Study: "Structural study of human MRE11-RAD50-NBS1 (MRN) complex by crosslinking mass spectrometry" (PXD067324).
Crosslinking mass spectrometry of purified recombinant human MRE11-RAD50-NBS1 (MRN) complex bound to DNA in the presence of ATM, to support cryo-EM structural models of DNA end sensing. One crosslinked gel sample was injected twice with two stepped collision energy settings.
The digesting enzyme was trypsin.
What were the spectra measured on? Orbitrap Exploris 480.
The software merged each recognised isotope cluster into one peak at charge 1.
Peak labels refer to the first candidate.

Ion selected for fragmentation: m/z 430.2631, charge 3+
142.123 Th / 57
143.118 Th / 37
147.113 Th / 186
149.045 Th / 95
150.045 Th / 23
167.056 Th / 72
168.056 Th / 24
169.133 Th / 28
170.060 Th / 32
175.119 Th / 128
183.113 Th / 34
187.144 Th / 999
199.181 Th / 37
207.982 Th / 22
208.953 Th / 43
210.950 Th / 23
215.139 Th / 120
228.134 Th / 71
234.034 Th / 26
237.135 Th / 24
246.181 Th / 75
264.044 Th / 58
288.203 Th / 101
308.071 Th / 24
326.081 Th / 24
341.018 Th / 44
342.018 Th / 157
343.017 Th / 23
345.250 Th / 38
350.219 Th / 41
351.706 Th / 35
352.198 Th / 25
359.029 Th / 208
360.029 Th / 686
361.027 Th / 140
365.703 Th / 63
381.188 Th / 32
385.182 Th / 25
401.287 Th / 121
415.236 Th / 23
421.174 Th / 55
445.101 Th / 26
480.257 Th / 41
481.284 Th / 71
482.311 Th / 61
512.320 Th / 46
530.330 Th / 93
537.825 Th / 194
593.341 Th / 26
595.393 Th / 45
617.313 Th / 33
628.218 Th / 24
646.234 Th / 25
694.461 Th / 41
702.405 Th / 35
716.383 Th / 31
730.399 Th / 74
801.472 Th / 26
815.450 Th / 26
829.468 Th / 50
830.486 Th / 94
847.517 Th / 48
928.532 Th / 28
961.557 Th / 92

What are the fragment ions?
147.11 y1 +K | 246.18 y2 +V | 345.25 y3 +V | 482.31 y4 +H | 595.39 y5 +L | 694.46 y6 +V | 847.52 y7 +H[+15.9949] | 961.56 y8 +N | 481.28 y8 2+ | 537.83 y9 2+ +L | 215.14 b2 +TI | 830.49 y7-NH3 | 187.14 a2 | 350.22 internal VLH | 381.19 internal LNH[+15.9949] | 480.26 internal LNH[+15.9949]V

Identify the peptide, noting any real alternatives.
- TILNH[+15.9949]VLHVVK	90%

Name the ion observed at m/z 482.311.
m/z 482.311 is identified as y4, representing the last 4 residues (HVVK), charge 1+.